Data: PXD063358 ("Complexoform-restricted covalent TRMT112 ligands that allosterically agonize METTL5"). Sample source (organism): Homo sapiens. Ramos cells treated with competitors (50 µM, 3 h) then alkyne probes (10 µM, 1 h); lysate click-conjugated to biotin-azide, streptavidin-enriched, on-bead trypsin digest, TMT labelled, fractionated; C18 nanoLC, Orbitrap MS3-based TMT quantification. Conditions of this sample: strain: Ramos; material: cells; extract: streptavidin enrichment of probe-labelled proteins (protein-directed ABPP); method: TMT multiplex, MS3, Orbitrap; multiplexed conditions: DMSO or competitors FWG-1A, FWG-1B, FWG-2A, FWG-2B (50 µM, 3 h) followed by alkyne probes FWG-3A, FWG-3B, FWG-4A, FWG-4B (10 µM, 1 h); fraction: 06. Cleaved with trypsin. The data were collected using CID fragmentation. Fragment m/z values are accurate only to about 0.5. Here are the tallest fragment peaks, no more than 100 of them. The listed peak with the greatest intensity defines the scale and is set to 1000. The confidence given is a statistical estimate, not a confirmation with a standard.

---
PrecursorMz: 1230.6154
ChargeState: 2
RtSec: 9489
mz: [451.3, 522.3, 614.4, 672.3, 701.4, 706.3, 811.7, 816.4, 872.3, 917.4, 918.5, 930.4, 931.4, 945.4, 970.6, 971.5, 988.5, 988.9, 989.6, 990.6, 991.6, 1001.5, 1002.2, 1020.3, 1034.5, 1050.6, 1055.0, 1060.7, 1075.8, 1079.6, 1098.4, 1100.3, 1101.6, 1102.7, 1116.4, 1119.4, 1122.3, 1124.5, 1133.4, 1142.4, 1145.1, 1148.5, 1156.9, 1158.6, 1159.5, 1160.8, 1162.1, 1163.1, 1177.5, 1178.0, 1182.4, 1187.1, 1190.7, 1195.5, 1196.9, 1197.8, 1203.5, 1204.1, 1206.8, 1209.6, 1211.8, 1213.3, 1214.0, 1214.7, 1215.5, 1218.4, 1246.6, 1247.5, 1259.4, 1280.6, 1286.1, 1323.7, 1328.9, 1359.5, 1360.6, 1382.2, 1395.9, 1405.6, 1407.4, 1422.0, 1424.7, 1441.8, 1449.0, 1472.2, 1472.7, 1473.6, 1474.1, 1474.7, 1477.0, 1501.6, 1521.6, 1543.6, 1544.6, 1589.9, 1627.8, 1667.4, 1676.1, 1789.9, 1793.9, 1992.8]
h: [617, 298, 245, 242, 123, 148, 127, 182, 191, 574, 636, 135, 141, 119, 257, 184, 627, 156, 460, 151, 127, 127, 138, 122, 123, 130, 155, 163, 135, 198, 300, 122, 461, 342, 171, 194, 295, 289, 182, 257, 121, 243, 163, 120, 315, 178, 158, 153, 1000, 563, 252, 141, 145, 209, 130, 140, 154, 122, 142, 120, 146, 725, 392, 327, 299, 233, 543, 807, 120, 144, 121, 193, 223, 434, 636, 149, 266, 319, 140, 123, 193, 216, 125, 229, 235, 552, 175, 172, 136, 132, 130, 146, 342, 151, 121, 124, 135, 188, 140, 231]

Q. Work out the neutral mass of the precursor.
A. By the relation M = (m/z − 1.00728) × 2, M is 2459.216 Da.

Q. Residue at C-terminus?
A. The residue is lysine (K).

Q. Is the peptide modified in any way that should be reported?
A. Yes. Reportable: acetylation on the N-terminus, oxidation on M1 and a TMTpro tag on K19.

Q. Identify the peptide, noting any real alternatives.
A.
1. (ac)-M(ox)NPAAEAEFNILLATDSYK(tmtpro) (0.99)

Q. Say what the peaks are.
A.
y1+: 451.3
y2+: 614.4
b6+: 672.3
y3+: 701.4
y4+: 816.4
b8+: 872.3
y5+: 917.4
y6-H2O+: 970.6
y6-H2O+ isotope: 971.5
y6+: 988.5
b9-H2O+: 1001.5
y7+: 1101.6
y7+ isotope: 1102.7
b10-NH3+: 1116.4
b10+: 1133.4
y8+: 1214.7
y8+ isotope: 1215.5
b11+: 1246.6
b12+: 1359.5
y10-NH3+: 1424.7
y10+: 1441.8
b13+: 1472.7
b14+: 1543.6
b15-NH3+: 1627.8
b18-NH3+: 1992.8

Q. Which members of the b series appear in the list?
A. b6, b8, b10, b11, b12, b13 and b14.

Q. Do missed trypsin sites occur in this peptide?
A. None were missed.

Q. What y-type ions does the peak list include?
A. y1, y2, y3, y4, y5, y6, y7, y8 and y10.

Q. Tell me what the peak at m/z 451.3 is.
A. For m/z 451.3, the assignment is y1+: the last residue (K), charge 1+.